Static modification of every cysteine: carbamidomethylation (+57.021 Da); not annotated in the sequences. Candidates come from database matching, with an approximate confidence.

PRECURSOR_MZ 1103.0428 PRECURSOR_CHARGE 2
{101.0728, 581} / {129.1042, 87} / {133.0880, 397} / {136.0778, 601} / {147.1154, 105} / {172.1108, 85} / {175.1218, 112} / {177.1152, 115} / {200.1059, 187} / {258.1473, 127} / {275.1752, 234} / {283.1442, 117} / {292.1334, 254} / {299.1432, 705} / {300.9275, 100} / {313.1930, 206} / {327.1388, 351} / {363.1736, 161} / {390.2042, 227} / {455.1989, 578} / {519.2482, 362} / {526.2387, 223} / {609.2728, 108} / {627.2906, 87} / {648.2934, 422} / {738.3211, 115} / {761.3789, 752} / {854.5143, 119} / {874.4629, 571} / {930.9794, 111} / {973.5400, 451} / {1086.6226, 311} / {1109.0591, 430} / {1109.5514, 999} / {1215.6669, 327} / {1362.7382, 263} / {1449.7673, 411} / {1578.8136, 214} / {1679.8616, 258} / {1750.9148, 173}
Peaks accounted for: y1 = 147.1154, y2 = 275.1752, y3 = 390.2042, y4 = 519.2482, y5 = 648.2934, y6 = 761.3789, y7 = 874.4629, y8 = 973.5400, y9 = 1086.6226, y10 = 1215.6669, y11 = 1362.7382, y12 = 1449.7673, y13 = 1578.8136, y14 = 1679.8616, y15 = 1750.9148, b2 = 327.1388, b3 = 455.1989, b4 = 526.2387, b5 = 627.2906, y1-H2O = 129.1042, y2-NH3 = 258.1473, y16-H2O++ = 930.9794, b5-H2O = 609.2728, b6-H2O = 738.3211, a2 = 299.1432, internal-QA-CO = 172.1108, internal-QA = 200.1059, internal-YQ = 292.1334, internal-YQA = 363.1736, imm Q = 101.0728, imm Y = 136.0778
Sequence: YYQATESFEIVILEEDQK
Conf.: fairly confident, 90%
Close rivals: n/a
Molecular formula: C100H149N21O35
Explained intensity: 78%
Order not fixed by the main ion series: none

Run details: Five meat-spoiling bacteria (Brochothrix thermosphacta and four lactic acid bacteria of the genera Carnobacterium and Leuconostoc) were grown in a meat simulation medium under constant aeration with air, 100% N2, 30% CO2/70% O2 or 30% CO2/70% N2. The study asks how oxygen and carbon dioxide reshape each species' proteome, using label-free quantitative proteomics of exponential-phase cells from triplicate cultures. Sample conditions: material: bacterial cells; medium: meat simulation medium; time: exponential growth phase. enzyme=trypsin. Peptides were fragmented with HCD and the spectra were recorded on Q Exactive HF-X.